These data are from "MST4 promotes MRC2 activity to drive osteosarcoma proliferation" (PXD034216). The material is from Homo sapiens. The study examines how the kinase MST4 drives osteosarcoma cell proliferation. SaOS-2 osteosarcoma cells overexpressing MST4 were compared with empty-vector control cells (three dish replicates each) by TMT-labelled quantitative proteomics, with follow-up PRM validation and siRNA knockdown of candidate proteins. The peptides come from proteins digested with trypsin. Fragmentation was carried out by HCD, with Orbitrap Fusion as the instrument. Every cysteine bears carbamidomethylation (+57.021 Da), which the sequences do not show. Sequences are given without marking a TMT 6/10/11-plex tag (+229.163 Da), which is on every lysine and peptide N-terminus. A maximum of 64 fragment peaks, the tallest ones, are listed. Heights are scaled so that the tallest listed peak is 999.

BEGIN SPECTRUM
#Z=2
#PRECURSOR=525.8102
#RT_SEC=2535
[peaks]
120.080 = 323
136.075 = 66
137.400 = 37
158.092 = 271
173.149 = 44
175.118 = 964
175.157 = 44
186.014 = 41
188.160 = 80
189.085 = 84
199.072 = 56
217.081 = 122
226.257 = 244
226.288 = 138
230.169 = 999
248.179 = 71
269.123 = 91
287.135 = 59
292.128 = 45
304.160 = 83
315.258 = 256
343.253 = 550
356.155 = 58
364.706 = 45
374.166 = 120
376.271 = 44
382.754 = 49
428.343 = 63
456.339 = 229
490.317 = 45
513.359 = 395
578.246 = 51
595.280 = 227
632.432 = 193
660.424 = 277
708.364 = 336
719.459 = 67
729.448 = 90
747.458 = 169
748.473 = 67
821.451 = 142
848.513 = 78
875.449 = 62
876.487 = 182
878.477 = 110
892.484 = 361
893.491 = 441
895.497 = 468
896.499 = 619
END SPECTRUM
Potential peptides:
- LIGFSER, firm
Modified residues: only the fixed ones | Molecular formula: C45[13C]4H80N11[15N]O13 | Calculated monoisotopic mass: 1049.6072 Da | Mass error: -1.3 ppm | Explained intensity: 62% | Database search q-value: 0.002
Explained peaks: 175.118: y1, 304.160: y2, 595.280: y5, 708.364: y6, 343.253: b1, 456.339: b2, 513.359: b3, 660.424: b4, 747.458: b5, 158.092: y1-NH3, 287.135: y2-NH3, 374.166: y3-NH3, 729.448: b5-H2O, 315.258: a1, 428.343: a2, 632.432: a4, 719.459: a5, 189.085: internal-SE-CO, 199.072: internal-SE-H2O, 217.081: internal-SE, 292.128: internal-GFS, 120.080: F immonium, 230.169: intact tag